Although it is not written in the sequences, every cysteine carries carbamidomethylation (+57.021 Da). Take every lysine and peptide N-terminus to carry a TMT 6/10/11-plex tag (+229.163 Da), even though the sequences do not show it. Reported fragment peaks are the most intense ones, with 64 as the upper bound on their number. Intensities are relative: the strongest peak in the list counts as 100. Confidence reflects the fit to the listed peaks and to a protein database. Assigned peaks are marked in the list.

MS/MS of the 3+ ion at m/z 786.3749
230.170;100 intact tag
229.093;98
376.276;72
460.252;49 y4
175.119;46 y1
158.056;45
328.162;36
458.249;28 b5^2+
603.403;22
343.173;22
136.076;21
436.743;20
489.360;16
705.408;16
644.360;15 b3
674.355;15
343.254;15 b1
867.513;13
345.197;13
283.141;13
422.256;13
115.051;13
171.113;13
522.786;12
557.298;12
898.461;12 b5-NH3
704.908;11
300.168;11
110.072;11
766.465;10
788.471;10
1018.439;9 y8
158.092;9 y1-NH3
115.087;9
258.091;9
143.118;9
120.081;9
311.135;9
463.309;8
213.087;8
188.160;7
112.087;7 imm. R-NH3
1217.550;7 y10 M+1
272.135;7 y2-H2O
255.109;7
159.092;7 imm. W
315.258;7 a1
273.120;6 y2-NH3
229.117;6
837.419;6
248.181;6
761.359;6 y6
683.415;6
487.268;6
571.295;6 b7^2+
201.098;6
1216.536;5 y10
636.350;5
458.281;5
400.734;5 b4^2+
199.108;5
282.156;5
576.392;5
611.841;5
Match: LWDRDPEPTPCWDGLDR
Conf.: secure
Mods: only the fixed ones
Mass error: -3.4 ppm
Share of listed intensity explained: 34%
Cleavages seen: 9 of 16
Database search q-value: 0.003
Precursor neutral mass: 2356.103 Da

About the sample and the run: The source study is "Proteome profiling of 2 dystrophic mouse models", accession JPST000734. Sampled organism(s): Mus musculus. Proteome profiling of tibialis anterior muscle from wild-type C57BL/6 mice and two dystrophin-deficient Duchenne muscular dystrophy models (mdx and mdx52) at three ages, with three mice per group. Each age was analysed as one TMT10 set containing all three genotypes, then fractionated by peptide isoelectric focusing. Recorded for this sample: strain: C57BL/6 background; material: tibialis anterior muscle; health: mixed: healthy and Duchenne muscular dystrophy models; time: 80 weeks of age; multiplexed genotypes: wild type, mdx, mdx52 (3 mice each); fraction: IEF fraction 18. Cleavage enzyme: trypsin. For these measurements the instrument was Q Exactive and fragmentation was done by HCD.